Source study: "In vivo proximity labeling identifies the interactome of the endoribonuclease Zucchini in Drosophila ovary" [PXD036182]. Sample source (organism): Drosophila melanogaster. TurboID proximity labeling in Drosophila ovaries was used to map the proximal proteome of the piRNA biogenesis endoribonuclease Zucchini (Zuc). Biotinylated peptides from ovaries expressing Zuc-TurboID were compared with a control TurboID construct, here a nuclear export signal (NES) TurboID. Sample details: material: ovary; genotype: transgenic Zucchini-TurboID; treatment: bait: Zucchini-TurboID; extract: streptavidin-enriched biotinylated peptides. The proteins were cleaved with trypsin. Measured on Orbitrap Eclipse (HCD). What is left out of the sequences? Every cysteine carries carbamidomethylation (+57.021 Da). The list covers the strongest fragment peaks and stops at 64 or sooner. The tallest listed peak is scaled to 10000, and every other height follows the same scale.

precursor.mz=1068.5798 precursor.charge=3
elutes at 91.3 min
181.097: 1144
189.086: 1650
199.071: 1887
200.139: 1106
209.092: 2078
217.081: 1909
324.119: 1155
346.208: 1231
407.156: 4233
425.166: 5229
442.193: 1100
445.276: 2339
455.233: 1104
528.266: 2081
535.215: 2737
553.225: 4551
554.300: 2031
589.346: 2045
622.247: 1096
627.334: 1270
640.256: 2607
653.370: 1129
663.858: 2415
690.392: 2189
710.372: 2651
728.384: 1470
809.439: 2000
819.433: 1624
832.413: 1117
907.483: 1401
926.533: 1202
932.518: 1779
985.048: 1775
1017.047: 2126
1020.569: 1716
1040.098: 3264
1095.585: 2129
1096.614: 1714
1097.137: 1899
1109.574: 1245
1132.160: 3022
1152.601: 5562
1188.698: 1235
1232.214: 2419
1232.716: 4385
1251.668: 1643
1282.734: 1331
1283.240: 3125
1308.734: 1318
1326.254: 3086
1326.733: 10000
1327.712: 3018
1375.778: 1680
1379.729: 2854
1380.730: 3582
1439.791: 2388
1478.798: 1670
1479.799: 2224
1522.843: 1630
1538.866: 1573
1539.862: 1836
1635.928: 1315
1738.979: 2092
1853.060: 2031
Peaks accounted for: y3 +QAK 346.208, y4 +V 445.276, y8 832.413, y12++ 663.858, y13 +L 1439.791, y14 +V 1538.866, y16 +SI 1738.979, y17++ +L 926.533, y19++ +NI 1040.098, y21++ +AI 1132.160, y22++ +L 1188.698, y23++ +S 1232.214, y24++ +T 1282.734, y25++ +S 1326.254, b2 +[-17.0265]-QP 209.092, b3 +D 324.119, b4 +T 425.166, b5 +Q 553.225, b6 +S 640.256, y2-H2O 200.139, b4-H2O 407.156, b5-H2O 535.215, b6-H2O 622.247, a2 181.097, internal ST 189.086, internal DT-H2O 199.071, internal DT 217.081, internal PDTQ 442.193, y23++ M+1 1232.716, y24++ M+1 1283.240, y14 M+1 1539.862
Putative peptide: [-17.0265]-QPDTQSTSLAINILSIVLPQRISNADVQAK
Reliability: 99%
Mods: cyclisation to pyroglutamate on the N-terminus
Elemental formula: C139H235N39O47
Error: -0.7 ppm
Explained intensity: 49%
Backbone bonds with an ion: 17 of 29
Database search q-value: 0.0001
Source protein: 26S proteasome non-ATPase regulatory subunit 5 (CG12096, Q9VYG1)
Taxon: Drosophila melanogaster
Precursor neutral mass: 3202.718 Da
Probable co-eluting peptide: EVVEAVTVLETPPM[+15.9949]IVVGAVGYIETPFGLR/3 at m/z 1067.91, with b5 528.266, y5 589.346, b6 627.334, y6 690.392, b7 728.384, y7 819.433, y8 932.518, y9 1095.585, y10 1152.601, y11 1251.668, y13 1379.729, y14 1478.798